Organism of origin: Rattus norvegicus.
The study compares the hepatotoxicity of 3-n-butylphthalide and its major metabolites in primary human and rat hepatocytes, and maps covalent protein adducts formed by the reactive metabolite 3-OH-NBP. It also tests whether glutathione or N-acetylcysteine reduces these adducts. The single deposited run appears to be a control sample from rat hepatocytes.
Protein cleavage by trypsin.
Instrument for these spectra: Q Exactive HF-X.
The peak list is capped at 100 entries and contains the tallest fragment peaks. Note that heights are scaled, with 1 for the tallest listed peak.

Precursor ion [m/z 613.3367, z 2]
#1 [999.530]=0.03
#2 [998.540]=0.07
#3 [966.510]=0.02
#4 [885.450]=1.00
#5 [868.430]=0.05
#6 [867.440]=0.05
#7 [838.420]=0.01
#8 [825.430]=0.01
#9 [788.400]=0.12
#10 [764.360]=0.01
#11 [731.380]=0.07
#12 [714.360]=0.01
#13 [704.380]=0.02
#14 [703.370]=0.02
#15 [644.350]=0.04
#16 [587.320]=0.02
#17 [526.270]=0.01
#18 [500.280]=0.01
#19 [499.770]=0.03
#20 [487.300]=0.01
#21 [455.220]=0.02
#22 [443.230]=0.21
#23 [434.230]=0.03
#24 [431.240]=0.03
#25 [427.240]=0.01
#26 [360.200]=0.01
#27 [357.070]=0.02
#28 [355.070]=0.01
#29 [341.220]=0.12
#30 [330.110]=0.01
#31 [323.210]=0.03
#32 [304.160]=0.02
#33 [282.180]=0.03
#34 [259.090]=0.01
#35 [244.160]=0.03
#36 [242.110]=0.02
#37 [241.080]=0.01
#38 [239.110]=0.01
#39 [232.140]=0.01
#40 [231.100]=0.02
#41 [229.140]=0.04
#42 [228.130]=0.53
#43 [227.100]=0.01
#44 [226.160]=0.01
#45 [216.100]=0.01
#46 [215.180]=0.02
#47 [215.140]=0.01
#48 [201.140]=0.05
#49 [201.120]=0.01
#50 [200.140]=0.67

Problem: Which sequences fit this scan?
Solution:
- NIIPGSGGVAGQR (firm, 99%)

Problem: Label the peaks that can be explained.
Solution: 360.200 -> y3 | 431.240 -> y4 | 587.320 -> y6 | 644.350 -> y7 | 731.380 -> y8 | 788.400 -> y9 | 885.450 -> y10 | 443.230 -> y10++ | 998.540 -> y11 | 499.770 -> y11++ | 228.130 -> b2 | 341.220 -> b3 | 714.360 -> y8-NH3 | 867.440 -> y10-H2O | 868.430 -> y10-NH3 | 434.230 -> y10-H2O++ | 323.210 -> b3-H2O | 200.140 -> a2